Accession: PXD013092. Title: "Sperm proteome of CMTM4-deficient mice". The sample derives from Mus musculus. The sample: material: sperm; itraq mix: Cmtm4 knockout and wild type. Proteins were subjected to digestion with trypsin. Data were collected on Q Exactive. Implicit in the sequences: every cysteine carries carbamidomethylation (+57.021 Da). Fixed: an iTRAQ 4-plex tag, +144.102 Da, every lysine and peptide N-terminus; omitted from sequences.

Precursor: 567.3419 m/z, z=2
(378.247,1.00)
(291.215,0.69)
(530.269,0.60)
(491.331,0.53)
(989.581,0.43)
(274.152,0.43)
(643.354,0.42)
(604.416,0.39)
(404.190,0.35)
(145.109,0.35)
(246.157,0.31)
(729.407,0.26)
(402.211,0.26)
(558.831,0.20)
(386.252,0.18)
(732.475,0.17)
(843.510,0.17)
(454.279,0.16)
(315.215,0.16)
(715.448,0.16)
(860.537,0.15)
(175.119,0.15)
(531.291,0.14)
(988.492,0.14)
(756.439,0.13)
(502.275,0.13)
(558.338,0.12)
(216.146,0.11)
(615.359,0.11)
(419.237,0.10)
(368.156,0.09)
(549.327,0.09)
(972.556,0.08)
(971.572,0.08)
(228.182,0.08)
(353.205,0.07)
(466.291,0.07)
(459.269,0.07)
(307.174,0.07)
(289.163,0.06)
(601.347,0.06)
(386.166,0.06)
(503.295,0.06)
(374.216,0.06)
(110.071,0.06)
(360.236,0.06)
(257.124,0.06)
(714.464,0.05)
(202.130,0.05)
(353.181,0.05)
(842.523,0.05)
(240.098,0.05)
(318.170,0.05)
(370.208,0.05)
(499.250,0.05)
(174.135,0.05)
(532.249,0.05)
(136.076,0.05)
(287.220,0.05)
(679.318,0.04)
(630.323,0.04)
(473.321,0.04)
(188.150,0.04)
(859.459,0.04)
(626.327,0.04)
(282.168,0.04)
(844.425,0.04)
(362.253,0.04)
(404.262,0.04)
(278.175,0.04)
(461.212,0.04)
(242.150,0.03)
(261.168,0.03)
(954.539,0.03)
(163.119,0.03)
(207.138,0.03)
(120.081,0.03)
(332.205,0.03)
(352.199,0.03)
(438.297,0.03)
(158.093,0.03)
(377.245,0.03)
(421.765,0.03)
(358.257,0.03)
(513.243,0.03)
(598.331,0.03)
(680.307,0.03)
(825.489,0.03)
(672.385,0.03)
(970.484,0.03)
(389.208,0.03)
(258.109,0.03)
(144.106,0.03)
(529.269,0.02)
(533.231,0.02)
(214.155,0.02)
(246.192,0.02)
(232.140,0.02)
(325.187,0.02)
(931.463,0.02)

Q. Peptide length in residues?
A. It contains 7 residues.

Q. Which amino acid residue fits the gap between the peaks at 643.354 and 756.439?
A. The spacing of 113.085 matches leucine or isoleucine (L/I), whose residue mass is 113.084.

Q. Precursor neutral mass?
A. The neutral mass is 1132.669 Da, from (m/z − 1.00728) × 2.

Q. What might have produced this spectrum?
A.
  EQQLISK: firm

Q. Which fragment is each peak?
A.
291.215 → y1
378.247 → y2
491.331 → y3
604.416 → y4
732.475 → y5
860.537 → y6
274.152 → b1
402.211 → b2
530.269 → b3
643.354 → b4
756.439 → b5
360.236 → y2-H2O
473.321 → y3-H2O
714.464 → y5-H2O
715.448 → y5-NH3
842.523 → y6-H2O
843.510 → y6-NH3
421.765 → y6-H2O 2+
513.243 → b3-NH3
626.327 → b4-NH3
246.157 → a1
374.216 → a2
502.275 → a3
615.359 → a4
558.338 → prec-H2O 2+
558.831 → prec-NH3 2+
214.155 → int(QL-CO)
242.150 → int(QL)
257.124 → int(QQ)
370.208 → int(QQL)
145.109 → intact tag

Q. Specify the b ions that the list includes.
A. b1, b2, b3, b4 and b5.

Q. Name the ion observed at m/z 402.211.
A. The signal at m/z 402.211 is annotated b2: the first 2 residues (EQ), charge 1+.

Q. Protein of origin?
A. Fibrous sheath-interacting protein 2 (Fsip2, A2ARZ3), residues 158 to 164.

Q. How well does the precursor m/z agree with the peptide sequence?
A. Since the calculated m/z is 567.3421, the error works out to -0.3 ppm.